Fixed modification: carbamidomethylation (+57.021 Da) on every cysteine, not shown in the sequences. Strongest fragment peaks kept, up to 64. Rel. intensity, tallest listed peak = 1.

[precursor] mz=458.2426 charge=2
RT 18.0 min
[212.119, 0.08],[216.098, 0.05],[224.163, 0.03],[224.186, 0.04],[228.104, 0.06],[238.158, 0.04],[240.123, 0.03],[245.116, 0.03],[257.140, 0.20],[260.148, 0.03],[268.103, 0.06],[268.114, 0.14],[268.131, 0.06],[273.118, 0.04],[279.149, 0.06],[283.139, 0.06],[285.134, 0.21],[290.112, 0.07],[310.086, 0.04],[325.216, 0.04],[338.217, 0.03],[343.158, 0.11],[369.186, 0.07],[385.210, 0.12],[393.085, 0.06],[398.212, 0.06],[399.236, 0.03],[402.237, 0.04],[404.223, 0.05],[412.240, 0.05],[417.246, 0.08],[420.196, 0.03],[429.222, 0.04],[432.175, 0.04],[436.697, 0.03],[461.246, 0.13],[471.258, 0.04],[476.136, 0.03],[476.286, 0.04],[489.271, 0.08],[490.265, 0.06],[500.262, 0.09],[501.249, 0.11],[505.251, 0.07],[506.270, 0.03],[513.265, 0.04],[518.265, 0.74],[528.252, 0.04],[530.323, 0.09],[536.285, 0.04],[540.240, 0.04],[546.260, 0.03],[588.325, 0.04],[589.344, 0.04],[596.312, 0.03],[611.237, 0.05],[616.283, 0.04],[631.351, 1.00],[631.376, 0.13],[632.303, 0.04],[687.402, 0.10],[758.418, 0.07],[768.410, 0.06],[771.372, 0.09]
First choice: FHIGGAASR
Reliability: 99%
Runners-up: none found
Formula: C40H62N14O11; Mass error: -1.7 ppm; Matched intensity: 44%; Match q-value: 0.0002; Protein: DNA-directed RNA polymerase subunit beta' (rpoC, P0A8T8); Organism: Escherichia coli; Cleavage: one end was not made by the enzyme; Order taken from the database: A6-R9
Peak identities:
257.140	a2
285.134	b2
404.223	y4
461.246	y5
500.262	y6-H2O
518.265	y6
631.351	y7
768.410	y8

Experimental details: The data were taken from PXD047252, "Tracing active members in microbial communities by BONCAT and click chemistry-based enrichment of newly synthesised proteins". The study covers Saccharomyces cerevisiae and Escherichia coli str. K-12 substr. W3110. For digestion, trypsin was used. Mass spectrometer: Bruker Daltonics timsTOF series.